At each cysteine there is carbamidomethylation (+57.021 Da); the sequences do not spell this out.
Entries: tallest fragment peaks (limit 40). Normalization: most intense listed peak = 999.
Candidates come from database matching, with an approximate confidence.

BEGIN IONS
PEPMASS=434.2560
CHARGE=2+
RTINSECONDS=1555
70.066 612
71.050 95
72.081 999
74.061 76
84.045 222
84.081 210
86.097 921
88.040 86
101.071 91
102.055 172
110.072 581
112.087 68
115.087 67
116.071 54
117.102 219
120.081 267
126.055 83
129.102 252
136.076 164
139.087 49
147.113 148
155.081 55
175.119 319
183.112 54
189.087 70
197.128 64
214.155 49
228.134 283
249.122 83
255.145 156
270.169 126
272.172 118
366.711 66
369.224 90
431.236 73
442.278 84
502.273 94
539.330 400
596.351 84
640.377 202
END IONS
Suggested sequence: VQTPGLPR (prob. 0.99)
PTMs: none
Share of listed intensity explained: 60%
Cleavages seen: 5 of 7
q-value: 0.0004
Measured neutral mass: 866.497 Da
Peaks accounted for:
imm. P	70.07
imm. V	72.08
imm. T	74.06
imm. Q-NH3	84.05
imm. L/I	86.10
imm. Q	101.07
imm. R-NH3	112.09
internal PG	155.08
y1	175.12
b2	228.13
y2-NH3	255.15
y5²⁺	270.17
y2	272.17
y4	442.28
y5	539.33
y6	640.38

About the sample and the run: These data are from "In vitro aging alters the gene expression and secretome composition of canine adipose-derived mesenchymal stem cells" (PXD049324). The sample comes from Canis lupus familiaris. Digestion was done with trypsin. Instrument | Q Exactive Plus.